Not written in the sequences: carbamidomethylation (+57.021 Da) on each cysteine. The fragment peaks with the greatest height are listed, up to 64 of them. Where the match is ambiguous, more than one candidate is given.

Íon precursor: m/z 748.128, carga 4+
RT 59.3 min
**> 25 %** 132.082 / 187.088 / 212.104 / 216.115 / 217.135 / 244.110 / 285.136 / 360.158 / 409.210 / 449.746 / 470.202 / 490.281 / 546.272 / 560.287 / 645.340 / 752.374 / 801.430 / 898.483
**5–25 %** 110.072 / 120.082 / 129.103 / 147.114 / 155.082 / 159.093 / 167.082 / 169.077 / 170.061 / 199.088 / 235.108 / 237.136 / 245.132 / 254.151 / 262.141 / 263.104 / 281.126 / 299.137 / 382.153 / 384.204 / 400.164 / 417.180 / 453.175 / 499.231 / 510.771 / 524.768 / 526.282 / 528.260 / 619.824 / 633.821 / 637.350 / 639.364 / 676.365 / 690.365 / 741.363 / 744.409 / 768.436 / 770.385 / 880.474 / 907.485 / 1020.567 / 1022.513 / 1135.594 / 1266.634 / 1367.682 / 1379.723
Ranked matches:
1. GWPFDGPGGILGHAFLPNSGNPGVVHFDK	0.90
PTMs: none
Formula: C140H197N37O37
Bond coverage: 10 of 28
Peaks accounted for:
110.072 imm H
120.082 imm F
129.103 y1-18
147.114 y1
159.093 imm W
212.104 GPG internal
216.115 a2
244.110 b2
254.151 PGV internal
262.141 y2
281.126 PNS-18 internal
299.137 PNS internal
360.158 PFD internal
384.204 VHF internal
400.164 HFD internal
409.210 y3
417.180 PFDG internal
449.746 y8^2
470.202 PNSGN internal
490.281 PGVVH internal
499.231 VHFD internal
528.260 y4-18
546.272 y4
637.350 PGVVHF internal
645.340 y5
744.409 y6
801.430 y7
880.474 y8-18
898.483 y8
1367.682 y13

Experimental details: Sample: Homo sapiens. MS/MS fragmentation: HCD.